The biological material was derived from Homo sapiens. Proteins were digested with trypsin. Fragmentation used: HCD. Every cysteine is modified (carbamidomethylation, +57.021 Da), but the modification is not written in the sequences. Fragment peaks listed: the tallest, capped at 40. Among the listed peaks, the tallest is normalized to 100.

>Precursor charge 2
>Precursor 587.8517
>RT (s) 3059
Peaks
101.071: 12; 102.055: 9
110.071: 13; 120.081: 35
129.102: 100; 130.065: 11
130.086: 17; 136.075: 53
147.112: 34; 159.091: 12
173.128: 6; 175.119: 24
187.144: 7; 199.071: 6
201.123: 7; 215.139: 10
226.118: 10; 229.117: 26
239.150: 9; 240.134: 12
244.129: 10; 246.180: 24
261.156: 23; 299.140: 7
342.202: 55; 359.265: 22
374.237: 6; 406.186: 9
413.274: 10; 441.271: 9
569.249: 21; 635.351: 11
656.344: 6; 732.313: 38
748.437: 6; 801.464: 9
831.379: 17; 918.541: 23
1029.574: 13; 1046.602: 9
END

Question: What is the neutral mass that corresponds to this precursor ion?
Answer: With 1.00728 as the proton mass, (m/z − 1.00728) × 2 = 1173.689 Da.

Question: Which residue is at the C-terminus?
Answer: Lysine, K.

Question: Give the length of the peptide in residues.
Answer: It has 10 residues.

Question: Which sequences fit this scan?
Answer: KQGLINFLNK
Est. probability: 0.99

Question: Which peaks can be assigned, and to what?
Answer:
mz,ion
101.071,Q immonium
120.081,F immonium
129.102,y1-18
130.086,y1-17
147.112,y1
239.150,b2-18
240.134,b2-17
244.129,y2-17
261.156,y2
374.237,y3
635.351,y5
748.437,y6
801.464,b7
918.541,y8
1029.574,y9-17
1046.602,y9

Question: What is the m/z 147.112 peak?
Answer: m/z 147.112 is y1: the last residue (K), charge 1+.

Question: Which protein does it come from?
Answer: Coiled-coil domain-containing protein 40 (CCDC40, Q4G0X9), residues 726 to 735.